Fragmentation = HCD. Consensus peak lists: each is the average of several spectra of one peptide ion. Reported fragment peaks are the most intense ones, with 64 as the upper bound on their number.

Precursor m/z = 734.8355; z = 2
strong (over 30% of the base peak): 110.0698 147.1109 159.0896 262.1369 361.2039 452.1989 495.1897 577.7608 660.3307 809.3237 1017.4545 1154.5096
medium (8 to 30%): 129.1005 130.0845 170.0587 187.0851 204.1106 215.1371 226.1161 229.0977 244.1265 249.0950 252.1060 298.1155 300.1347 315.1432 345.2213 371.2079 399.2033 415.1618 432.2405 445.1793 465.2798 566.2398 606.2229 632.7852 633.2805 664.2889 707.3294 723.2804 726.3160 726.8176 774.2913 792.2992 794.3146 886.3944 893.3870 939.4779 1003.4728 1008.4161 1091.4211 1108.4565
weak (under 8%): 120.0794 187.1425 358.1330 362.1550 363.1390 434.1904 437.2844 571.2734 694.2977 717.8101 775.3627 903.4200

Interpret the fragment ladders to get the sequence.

The precursor at m/z 734.8355 with charge 2+ has a neutral mass of 1467.656 Da.

The y series goes from the C-terminus, and its starting value is water plus a proton (19.018):
y1 147.1109: +128.0931 = K
y2 262.1369: +115.0260 = D
y3 361.2039: +99.0670 = V
y4 432.2405: +71.0366 = A
y6 660.3307: +228.0902 = a gap that could be M + P, or N + N
y7 775.3627: +115.0320 = D
y8 903.4200: +128.0573 = Q
y9 1017.4545: +114.0345 = N
y10 1154.5096: +137.0551 = H
Remaining mass between the last y ion and MH+: 314.15 = a gap that could be Q + W

b series, N-terminal residue first, counted from a proton (1.007):
b2 315.1432: +314.1359 = a gap that could be Q + W
b3 452.1989: +137.0557 = H
b4 566.2398: +114.0409 = N
b5 694.2977: +128.0579 = Q
b6 809.3237: +115.0260 = D
b? 1108.4565: +299.1328 = a gap of unknown composition
What remains between the final b ion and the whole peptide (MH+, less water)? 342.20 = a gap that could be R + W

Together the steps give (314.1359 Da)HNQD(228.0902 Da)AVDK, with each open stretch written as its mass.

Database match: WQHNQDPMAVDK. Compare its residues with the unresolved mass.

The gap of 314.1359 is WQ, calculated 314.138.
The gap of 228.0902 is PM, calculated 228.093.
The peptide's calculated mass is 1467.656 Da.

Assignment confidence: 99%
Ion assignments: 110.0698: immonium H, 129.1005: y1-H2O, 130.0845: y1-NH3, 147.1109: y1, 159.0896: immonium W, 229.0977: internal PM, 244.1265: y2-H2O, 252.1060: internal HN, 262.1369: y2, 298.1155: b2-NH3, 300.1347: internal PMA, 315.1432: b2, 358.1330: internal NQD, 361.2039: y3, 399.2033: internal PMAV, 415.1618: internal DPMA, 432.2405: y4, 434.1904: b3-H2O, 445.1793: b7-NH3++, 452.1989: b3, 495.1897: internal HNQD, 566.2398: b4, 577.7608: y10++, 632.7852: y11-H2O++, 633.2805: y11-NH3++, 660.3307: y6, 694.2977: b5, 726.3160: prec-NH3++, 726.8176: prec-NH3++ 13C, 775.3627: y7, 792.2992: b6-NH3, 809.3237: b6, 886.3944: y8-NH3, 903.4200: y8, 1017.4545: y9, 1091.4211: b9-NH3, 1108.4565: b9, 1154.5096: y10